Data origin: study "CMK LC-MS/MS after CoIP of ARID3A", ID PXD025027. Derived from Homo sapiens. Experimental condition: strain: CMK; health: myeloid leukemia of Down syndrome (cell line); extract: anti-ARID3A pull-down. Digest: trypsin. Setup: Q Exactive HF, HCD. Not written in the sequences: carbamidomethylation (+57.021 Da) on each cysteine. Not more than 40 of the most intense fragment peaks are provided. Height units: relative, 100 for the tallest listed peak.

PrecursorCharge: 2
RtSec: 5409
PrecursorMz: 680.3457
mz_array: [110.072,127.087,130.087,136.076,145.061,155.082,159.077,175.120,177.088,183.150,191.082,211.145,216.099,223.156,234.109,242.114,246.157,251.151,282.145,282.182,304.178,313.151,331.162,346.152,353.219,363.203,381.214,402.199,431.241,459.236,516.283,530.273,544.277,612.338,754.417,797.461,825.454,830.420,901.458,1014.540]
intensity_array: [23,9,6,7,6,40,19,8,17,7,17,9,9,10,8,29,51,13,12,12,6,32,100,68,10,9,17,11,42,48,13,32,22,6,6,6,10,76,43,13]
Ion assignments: 830.420 y7 | 346.152 b3 | 246.157 y2 | 459.236 b4 | 901.458 y8 | 431.241 a4 | 530.273 b5 | 110.072 imm. H | 191.082 b2-H2O | 1014.540 y9 | 251.151 int(HL) | 282.182 int(LAP) | 223.156 int(HL-CO) | 211.145 int(PL) | 175.120 y1 | 183.150 int(PL-CO)
Candidate sequences:
#1 [-17.0265]-QPHLAPLQMDAR (confidence 0.90)
Modified residues: cyclisation to pyroglutamate on the N-terminus; Chemical formula: C59H94N18O17S; Precursor mass error: +0.3 ppm; Matched intensity: 53%; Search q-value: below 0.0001; Source protein: AT-rich interactive domain-containing protein 3B (ARID3B, Q8IVW6); Position in protein: 17-28; Neutral mass: 1358.677 Da